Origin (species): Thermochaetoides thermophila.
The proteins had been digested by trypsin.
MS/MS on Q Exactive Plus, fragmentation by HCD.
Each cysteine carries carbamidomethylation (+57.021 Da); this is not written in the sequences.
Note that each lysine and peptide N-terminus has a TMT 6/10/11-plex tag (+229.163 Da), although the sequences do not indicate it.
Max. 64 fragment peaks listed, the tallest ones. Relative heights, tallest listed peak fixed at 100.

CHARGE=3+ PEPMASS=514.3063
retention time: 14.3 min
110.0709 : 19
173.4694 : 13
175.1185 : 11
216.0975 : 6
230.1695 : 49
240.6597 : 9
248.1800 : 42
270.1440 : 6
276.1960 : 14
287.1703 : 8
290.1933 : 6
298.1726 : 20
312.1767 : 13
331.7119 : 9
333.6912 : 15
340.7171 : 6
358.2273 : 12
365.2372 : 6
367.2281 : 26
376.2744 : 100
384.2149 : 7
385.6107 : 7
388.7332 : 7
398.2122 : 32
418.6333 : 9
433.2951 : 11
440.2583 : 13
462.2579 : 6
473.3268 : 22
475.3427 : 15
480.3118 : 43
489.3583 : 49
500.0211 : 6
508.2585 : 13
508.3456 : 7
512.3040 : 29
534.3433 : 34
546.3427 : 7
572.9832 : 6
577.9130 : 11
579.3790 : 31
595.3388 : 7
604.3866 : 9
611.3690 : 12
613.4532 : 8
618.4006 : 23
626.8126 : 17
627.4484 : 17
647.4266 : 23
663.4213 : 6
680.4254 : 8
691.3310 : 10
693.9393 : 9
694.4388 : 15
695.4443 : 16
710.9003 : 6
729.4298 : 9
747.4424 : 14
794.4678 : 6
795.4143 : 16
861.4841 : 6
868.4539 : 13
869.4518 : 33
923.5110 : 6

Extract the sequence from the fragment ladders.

Charge 3+ and m/z 514.3063 put the neutral mass of the precursor at 1539.897 Da.

Take water plus a proton (19.018) as the start and read the y series from the C-terminus:
y1 376.2744: +357.2566 = K(+229.16)
y2 489.3583: +113.0839 = L/I
y3 618.4006: +129.0423 = E
y4 747.4424: +129.0418 = E
y5 861.4841: +114.0417 = N
Spacing between the final y ion and MH+: 679.42 = unidentified residues

b ions in order from the N-terminus, measured from a proton (1.007):
b1 367.2281: +366.2208 = H with the terminal +229.16
b2 480.3118: +113.0837 = L/I
b3 579.3790: +99.0672 = V
b4 680.4254: +101.0464 = T
b5 794.4678: +114.0424 = N
b6 923.5110: +129.0432 = E
Between the last b ion and the whole peptide (MH+ - H2O): 599.38 = unidentified residues

Spectrum assigned to HLVTNEELK (calc. 1539.903 Da). The masses do not tell L from I, so that choice is not read from the ladders.

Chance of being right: 99%
Interpreted peaks:
- 376.2744: y1
- 489.3583: y2
- 230.1695: tag ion
- 480.3118: b2
- 579.3790: b3
- 367.2281: b1
- 618.4006: y3
- 110.0709: imm H
- 747.4424: y4
- 331.7119: b4-H2O++
- 729.4298: y4-H2O
- 240.6597: b2++
- 680.4254: b4
- 388.7332: b5-H2O++
- 861.4841: y5
- 462.2579: b6++
- 923.5110: b6
- 794.4678: b5
- 290.1933: b3++
- 340.7171: b4++